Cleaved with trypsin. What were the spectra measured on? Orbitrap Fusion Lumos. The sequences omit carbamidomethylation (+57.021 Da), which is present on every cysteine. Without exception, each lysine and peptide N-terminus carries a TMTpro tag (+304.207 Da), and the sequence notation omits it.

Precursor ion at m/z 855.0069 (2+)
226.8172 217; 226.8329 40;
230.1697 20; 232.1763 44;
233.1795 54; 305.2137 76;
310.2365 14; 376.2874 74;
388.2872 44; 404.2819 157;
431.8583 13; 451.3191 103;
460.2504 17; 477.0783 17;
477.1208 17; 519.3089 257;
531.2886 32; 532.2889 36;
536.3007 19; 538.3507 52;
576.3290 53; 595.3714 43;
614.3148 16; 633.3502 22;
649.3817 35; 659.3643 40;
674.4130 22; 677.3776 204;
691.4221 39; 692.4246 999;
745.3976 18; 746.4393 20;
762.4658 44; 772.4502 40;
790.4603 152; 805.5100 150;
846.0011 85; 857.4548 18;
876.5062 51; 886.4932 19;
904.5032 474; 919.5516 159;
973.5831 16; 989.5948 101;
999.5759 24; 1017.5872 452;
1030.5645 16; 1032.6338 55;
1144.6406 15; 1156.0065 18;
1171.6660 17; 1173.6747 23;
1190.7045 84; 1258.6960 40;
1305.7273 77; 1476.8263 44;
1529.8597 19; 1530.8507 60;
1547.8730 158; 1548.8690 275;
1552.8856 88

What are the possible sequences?
VDGTINLPGSK
Confidence in the match: very high, 99%

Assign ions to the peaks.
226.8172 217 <unassigned>; 226.8329 40 <unassigned>;
230.1697 20 <unassigned>; 232.1763 44 <unassigned>;
233.1795 54 <unassigned>; 305.2137 76 <whole tag>;
310.2365 14 <unassigned>; 376.2874 74 <a1>;
388.2872 44 <unassigned>; 404.2819 157 <b1>;
431.8583 13 <unassigned>; 451.3191 103 <y1>;
460.2504 17 <unassigned>; 477.0783 17 <unassigned>;
477.1208 17 <unassigned>; 519.3089 257 <b2>;
531.2886 32 <unassigned>; 532.2889 36 <unassigned>;
536.3007 19 <unassigned>; 538.3507 52 <y2>;
576.3290 53 <b3>; 595.3714 43 <y3>;
614.3148 16 <unassigned>; 633.3502 22 <unassigned>;
649.3817 35 <a4>; 659.3643 40 <b4-H2O>;
674.4130 22 <y4-H2O>; 677.3776 204 <b4>;
691.4221 39 <unassigned>; 692.4246 999 <y4>;
745.3976 18 <unassigned>; 746.4393 20 <unassigned>;
762.4658 44 <a5>; 772.4502 40 <b5-H2O>;
790.4603 152 <b5>; 805.5100 150 <y5>;
846.0011 85 <precursor-H2O^2>; 857.4548 18 <unassigned>;
876.5062 51 <a6>; 886.4932 19 <b6-H2O>;
904.5032 474 <b6>; 919.5516 159 <y6>;
973.5831 16 <unassigned>; 989.5948 101 <a7>;
999.5759 24 <b7-H2O>; 1017.5872 452 <b7>;
1030.5645 16 <unassigned>; 1032.6338 55 <y7>;
1144.6406 15 <unassigned>; 1156.0065 18 <unassigned>;
1171.6660 17 <b9>; 1173.6747 23 <y9-NH3>;
1190.7045 84 <y9>; 1258.6960 40 <b10>;
1305.7273 77 <y10>; 1476.8263 44 <unassigned>;
1529.8597 19 <unassigned>; 1530.8507 60 <unassigned>;
1547.8730 158 <unassigned>; 1548.8690 275 <unassigned>;
1552.8856 88 <unassigned>

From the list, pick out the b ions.
b1, b2, b3, b4, b5, b6, b7, b9 and b10.

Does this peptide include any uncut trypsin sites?
None present.

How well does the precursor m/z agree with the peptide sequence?
The theoretical value, m/z 855.0081, yields a relative error of -1.4 ppm.